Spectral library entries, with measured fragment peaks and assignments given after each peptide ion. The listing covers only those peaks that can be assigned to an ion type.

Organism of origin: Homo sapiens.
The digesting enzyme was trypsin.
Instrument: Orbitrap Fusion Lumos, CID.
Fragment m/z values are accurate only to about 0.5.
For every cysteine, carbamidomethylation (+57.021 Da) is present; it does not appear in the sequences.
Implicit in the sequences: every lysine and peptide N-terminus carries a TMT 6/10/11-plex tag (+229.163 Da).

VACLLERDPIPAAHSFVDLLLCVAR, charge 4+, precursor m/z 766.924
505.14 [147] [y4]
593.89 [296] [b8 2+]
618.26 [262] [y5]
620.87 [575] [b15 3+]
669.87 [129] [b16 3+]
698.92 [289] [b10 2+]
702.64 [372] [b17 3+]
731.32 [197] [y6]
741.27 [999] [b18 3+]
778.77 [193] [b19 3+]
782.94 [132] [b12 2+]
816.60 [321] [b20 3+]
818.56 [586] [b13 2+]
854.40 [218] [b21 3+]
959.32 [233] [y8]
960.36 [180] [y8 iso1]
1058.46 [168] [y9]
1059.41 [110] [y9 iso1]
ID confidence: 99%

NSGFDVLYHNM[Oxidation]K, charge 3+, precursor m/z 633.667
376.25 [300] [y1]
387.72 [484] [y4 2+]
469.22 [406] [y5 2+]
575.38 [770] [y7 2+]
627.82 [999] [precursor-H2O 3+]
688.94 [547] [b10 2+]
750.21 [689] [b5]
751.16 [221] [b5 iso1]
762.34 [275] [b11 2+]
774.27 [246] [y4]
849.25 [276] [b6]
850.18 [191] [b6 iso1]
962.37 [530] [b7]
963.29 [242] [b7 iso1]
1125.35 [459] [b8]
ID confidence: 98%

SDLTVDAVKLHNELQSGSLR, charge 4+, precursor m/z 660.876
519.18 [207] [y5]
570.66 [176] [y10 2+ or y13 3+]
584.68 [393] [b12 3+]
594.38 [510] [y14 3+]
618.26 [164] [a4 or y11-H2O 2+]
627.76 [999] [y11 2+ or b13 3+]
632.59 [155] [y15 3+]
646.26 [235] [b4]
647.22 [355] [y6]
648.32 [184] [y6 iso1]
694.44 [463] [b9 2+]
708.22 [200] [b15 3+]
751.37 [296] [b10 2+]
760.20 [214] [y7]
806.30 [116] [y12 2+]
819.55 [165] [b11 2+]
860.30 [268] [b6]
889.35 [119] [y8]
948.57 [106] [y15 2+]
1003.33 [176] [y9]
1004.31 [96] [y9 iso1]
ID confidence: 99%